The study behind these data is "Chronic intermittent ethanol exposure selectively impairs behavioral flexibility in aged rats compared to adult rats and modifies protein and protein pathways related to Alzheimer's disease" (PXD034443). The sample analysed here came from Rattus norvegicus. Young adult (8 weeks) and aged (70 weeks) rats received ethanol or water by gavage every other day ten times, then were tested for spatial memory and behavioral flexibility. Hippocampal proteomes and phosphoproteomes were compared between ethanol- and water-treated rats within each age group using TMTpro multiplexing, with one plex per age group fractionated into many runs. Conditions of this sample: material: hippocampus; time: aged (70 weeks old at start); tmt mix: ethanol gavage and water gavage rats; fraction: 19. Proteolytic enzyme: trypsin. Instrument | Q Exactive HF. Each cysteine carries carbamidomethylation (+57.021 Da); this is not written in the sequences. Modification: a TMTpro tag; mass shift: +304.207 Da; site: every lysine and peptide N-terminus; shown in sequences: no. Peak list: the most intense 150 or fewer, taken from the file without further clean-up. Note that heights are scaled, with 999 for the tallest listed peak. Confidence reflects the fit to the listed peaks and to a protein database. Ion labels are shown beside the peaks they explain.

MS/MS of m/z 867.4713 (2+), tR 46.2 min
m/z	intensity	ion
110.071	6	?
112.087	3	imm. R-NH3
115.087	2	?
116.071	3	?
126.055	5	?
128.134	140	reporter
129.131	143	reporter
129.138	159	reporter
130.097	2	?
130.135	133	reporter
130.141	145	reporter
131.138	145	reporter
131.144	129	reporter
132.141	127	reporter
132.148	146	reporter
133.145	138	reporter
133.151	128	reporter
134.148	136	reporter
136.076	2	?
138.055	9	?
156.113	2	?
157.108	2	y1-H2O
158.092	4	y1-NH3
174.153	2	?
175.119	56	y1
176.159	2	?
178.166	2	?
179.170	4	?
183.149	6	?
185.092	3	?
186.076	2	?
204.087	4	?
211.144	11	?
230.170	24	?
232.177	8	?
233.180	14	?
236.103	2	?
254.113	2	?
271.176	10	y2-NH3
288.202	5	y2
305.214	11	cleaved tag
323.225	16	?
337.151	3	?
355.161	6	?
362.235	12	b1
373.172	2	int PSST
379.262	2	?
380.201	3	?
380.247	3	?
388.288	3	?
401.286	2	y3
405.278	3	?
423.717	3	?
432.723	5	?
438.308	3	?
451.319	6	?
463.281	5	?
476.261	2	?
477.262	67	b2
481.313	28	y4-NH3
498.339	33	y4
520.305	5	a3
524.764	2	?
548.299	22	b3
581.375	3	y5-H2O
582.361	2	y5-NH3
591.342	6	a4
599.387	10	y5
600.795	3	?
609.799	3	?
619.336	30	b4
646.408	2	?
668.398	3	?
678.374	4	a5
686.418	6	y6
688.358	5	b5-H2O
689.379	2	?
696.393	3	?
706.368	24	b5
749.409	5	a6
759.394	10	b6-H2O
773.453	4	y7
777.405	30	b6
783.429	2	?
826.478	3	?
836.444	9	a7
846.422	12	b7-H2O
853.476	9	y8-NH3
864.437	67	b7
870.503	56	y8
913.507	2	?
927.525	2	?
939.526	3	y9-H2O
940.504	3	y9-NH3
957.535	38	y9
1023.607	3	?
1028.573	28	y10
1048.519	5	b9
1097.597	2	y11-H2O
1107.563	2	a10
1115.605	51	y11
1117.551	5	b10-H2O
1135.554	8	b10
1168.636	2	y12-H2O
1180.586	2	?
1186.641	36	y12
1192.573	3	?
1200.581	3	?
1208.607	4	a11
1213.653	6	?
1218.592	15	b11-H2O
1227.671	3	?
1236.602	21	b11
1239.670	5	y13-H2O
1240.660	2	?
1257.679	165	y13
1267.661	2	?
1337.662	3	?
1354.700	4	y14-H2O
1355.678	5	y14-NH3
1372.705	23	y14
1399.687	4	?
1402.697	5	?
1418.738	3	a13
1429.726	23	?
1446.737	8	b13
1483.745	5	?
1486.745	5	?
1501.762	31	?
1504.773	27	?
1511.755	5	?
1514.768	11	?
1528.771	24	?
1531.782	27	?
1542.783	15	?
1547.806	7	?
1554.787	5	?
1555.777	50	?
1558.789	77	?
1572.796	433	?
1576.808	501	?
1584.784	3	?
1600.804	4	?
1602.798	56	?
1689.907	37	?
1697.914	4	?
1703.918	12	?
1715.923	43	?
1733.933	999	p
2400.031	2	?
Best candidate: GDAASASPSSTPLIR (prob. 99%)
Precursor error: +0.0 ppm
Explained intensity: 69%
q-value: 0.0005
Precursor neutral mass: 1732.928 Da